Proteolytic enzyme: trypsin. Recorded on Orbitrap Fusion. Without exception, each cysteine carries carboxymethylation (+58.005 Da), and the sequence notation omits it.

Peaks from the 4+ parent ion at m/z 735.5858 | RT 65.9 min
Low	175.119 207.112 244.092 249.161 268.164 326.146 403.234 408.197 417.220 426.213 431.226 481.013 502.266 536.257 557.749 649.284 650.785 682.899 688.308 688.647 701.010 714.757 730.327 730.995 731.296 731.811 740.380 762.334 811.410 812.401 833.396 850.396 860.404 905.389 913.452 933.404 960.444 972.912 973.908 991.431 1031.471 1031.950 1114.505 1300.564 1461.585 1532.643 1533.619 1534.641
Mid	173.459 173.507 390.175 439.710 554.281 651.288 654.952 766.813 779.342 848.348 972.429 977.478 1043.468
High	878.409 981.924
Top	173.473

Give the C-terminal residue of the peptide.
Arginine, written R.

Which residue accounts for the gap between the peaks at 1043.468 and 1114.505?
gap=71.037; residue=alanine (A); residue mass=71.037

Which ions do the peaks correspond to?
175.119 = y1; 244.092 = internal QD; 268.164 = internal PGL; 326.146 = b6^2; 390.175 = b7^2; 408.197 = b4; 417.220 = y4; 431.226 = internal PGLY; 439.710 = b8^2; 502.266 = internal PGLYA; 536.257 = b5; 554.281 = y5; 650.785 = y13^2; 651.288 = b6; 654.952 = y19^3; 731.296 = y14^2; 740.380 = y7; 766.813 = y15^2; 779.342 = b7; 811.410 = y8; 848.348 = y16^2; 860.404 = b8-H2O; 878.409 = b8; 933.404 = y18^2; 960.444 = b9-NH3; 972.429 = y9; 972.912 = y19-H2O^2; 977.478 = b9; 981.924 = y19^2; 1043.468 = y10; 1114.505 = y11; 1300.564 = y13; 1461.585 = y14

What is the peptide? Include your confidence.
HVNGQDQVVPGLYACGEAACASVHGANR (confidence 0.99)

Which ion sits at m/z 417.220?
What appears at m/z 417.220 is y4, namely the last 4 residues (GANR), charge 1+.

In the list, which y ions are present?
y1, y4, y5, y7, y8, y9, y10, y11, y13, y14, y15, y16, y18 and y19.

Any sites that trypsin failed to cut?
Missed cleavages: none.

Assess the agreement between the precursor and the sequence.
Error +1.9 ppm vs. calculated m/z 735.5844.